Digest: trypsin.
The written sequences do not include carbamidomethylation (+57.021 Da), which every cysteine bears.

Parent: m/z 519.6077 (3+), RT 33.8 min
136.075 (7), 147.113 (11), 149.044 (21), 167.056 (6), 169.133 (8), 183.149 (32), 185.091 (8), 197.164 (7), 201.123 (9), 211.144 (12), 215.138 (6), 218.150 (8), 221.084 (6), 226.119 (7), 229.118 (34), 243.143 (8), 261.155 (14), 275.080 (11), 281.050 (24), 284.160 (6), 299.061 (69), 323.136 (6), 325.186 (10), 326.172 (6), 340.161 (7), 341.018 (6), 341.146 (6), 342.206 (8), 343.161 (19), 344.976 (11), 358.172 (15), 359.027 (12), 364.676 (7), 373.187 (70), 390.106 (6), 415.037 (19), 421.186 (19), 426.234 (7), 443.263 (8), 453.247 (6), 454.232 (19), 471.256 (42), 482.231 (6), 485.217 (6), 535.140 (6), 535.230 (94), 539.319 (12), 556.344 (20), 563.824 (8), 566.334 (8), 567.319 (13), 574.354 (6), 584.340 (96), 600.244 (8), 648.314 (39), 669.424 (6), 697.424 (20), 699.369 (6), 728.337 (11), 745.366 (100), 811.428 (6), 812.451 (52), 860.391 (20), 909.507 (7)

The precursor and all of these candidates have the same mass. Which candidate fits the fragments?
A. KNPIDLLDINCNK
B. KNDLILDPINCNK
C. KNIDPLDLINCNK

B = KNDLILDPINCNK. For the b and y ions, the match counts are 7 for A, 15 for B and 8 for C.

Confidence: 0.99
Ions assigned:
y1	147.113
y2	261.155
y3	421.186
y4	535.230
y5	648.314
y6	745.366
y6^2+	373.187
y7	860.391
b2	243.143
b3	358.172
b4	471.256
b5	584.340
b6	697.424
b7	812.451
b8	909.507
y6-NH3	728.337
y6-NH3^2+	364.676
b2-NH3	226.119
b3-H2O	340.161
b3-NH3	341.146
b4-H2O	453.247
b4-NH3	454.232
b5-H2O	566.334
b5-NH3	567.319
b5-NH3^2+	284.160
a4	443.263
a5	556.344
a6	669.424
int PI-CO	183.149
int DL-CO	201.123
int PI	211.144
int DL	229.118
int NC	275.080
int PIN	325.186
int LDP	326.172
int NDL	343.161
int PINC	485.217